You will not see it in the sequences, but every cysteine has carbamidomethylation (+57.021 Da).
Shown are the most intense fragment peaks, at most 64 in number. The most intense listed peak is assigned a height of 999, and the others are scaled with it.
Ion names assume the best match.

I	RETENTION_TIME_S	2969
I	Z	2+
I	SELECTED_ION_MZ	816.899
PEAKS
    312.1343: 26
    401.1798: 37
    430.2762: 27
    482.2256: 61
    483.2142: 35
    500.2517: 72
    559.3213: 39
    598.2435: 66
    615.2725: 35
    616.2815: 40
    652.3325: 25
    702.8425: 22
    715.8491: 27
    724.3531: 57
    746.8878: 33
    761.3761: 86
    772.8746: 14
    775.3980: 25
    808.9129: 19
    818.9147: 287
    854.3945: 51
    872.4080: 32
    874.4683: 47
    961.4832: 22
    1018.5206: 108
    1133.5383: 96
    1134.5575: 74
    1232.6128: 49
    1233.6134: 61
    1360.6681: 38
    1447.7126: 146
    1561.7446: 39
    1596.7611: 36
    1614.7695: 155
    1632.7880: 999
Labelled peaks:
1632.7880  precursor
1447.7126  y15
1018.5206  y10
1133.5383  y11
761.3761  y7
500.2517  b6
598.2435  b7-17
1233.6134  y12+i
724.3531  y15(2+)
854.3945  b10-18
1232.6128  y12
874.4683  y8
559.3213  y5
1561.7446  y16
1360.6681  y14
401.1798  b5
483.2142  b6-17
615.2725  b7
872.4080  b10
430.2762  y4
715.8491  y15-17(2+)
312.1343  b4-18
652.3325  y13(2+)
961.4832  y9
772.8746  y16-17(2+)
Best match: ANSGAVDGSLSDEAALR (0.99)
Theoretical neutral mass: 1631.7751 Da; Matched intensity: 75%; Precursor neutral mass: 1631.783 Da; Cleavage: one end was not made by the enzyme; Stretches of unproven order: S11-D12, A14-R17

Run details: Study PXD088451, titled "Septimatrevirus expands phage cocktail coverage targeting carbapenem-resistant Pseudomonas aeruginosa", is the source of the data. Cleavage enzyme: trypsin. Note that the instrument was timsTOF HT.